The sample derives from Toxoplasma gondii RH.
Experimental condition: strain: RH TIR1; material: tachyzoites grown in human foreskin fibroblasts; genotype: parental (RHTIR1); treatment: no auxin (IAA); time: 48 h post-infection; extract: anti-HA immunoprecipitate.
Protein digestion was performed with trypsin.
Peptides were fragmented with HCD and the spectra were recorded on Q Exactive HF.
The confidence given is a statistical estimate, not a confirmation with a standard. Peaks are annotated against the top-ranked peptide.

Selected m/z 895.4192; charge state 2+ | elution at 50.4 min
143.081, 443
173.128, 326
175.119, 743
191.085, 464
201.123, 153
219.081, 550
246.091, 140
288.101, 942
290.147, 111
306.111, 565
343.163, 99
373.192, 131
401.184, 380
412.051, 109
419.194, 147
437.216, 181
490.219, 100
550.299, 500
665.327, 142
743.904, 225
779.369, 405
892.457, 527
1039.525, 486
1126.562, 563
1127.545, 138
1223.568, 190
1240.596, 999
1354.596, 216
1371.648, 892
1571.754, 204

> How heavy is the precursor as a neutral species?
Evaluating 2 × (m/z − 1.00728) gives 1788.824 Da.

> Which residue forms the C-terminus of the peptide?
Arginine, i.e. R.

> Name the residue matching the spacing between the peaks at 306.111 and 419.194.
The difference is 113.083, which corresponds to leucine or isoleucine (L/I), residue mass 113.084.

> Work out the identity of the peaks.
175.119 -> y1 +R, 290.147 -> y2 +D, 437.216 -> y3 +F, 550.299 -> y4 +I, 665.327 -> y5 +D, 779.369 -> y6 +N, 892.457 -> y7 +I, 1039.525 -> y8 +F, 1126.562 -> y9 +S, 1240.596 -> y10 +N, 1371.648 -> y11 +M, 1571.754 -> y13 +SI, 219.081 -> b2 +SM, 306.111 -> b3 +S, 419.194 -> b4 +I, 1223.568 -> y10-NH3, 1354.596 -> y11-NH3, 288.101 -> b3-H2O, 401.184 -> b4-H2O, 191.085 -> a2, 173.128 -> int(SI-CO), 201.123 -> int(SI), 246.091 -> int(MN), 343.163 -> int(IND)

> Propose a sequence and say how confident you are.
* SMSIMNSFINDIFDR 0.99